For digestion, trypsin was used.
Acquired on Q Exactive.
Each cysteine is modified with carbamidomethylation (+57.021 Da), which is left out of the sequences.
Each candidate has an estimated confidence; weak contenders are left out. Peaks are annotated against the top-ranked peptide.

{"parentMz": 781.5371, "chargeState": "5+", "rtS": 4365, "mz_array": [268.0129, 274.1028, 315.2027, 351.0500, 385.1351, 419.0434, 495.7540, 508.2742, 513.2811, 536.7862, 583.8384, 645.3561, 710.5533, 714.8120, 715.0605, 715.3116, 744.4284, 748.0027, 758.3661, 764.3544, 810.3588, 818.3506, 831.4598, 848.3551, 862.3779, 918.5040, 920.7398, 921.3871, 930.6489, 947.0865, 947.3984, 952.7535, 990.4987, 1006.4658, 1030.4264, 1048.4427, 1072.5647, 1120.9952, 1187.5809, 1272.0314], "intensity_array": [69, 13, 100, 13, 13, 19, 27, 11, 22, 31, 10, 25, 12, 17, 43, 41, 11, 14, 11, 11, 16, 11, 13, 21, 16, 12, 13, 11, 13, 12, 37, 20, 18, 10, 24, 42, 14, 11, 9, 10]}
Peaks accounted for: 274.1028: b3 | 315.2027: y3 | 385.1351: b4-18 | 508.2742: y10^2 | 536.7862: y11^2 | 645.3561: y6 | 744.4284: y7 | 810.3588: y24^3 | 818.3506: b8 | 831.4598: y8 | 848.3551: y25^3 | 918.5040: y9 | 947.3984: b9 | 952.7535: y28^3 | 1006.4658: y20^2 | 1030.4264: b10-18 | 1048.4427: b10 | 1072.5647: y11 | 1120.9952: y22^2 | 1187.5809: y12 | 1272.0314: y25^2
Putative peptide: DASEASKEETPSENGMNN[+0.9840]GDHEVASEDGPSSVSKDPAK
Confidence: 0.60
Competing matches: DASEASKEETPSEN[+0.9840]GMNNGDHEVASEDGPSSVSKDPAK (0.15); DASEASKEETPSENGMN[+0.9840]NGDHEVASEDGPSSVSKDPAK (0.10); other (0.15)